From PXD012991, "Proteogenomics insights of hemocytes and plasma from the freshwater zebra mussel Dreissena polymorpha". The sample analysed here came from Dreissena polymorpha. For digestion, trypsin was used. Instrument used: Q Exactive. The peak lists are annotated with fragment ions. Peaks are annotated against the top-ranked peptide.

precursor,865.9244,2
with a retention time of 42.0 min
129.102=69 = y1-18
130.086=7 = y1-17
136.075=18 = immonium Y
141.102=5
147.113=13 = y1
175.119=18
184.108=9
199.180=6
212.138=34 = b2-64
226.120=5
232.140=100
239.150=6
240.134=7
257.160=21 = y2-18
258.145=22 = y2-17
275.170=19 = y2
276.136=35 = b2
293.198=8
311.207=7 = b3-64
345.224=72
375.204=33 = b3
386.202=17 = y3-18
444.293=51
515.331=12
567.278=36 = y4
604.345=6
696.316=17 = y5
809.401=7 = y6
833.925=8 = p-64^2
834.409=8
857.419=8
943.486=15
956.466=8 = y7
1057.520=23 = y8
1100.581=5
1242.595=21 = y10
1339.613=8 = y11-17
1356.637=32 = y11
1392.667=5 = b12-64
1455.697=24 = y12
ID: M(ox)KVNGQTFLEYEQK
Probability correct: 99%
Other possibilities: none in contention
Mods: oxidation on M1; Chemical formula: C76H119N19O25S; Mass error: -0.2 ppm; Precursor neutral mass: 1729.834 Da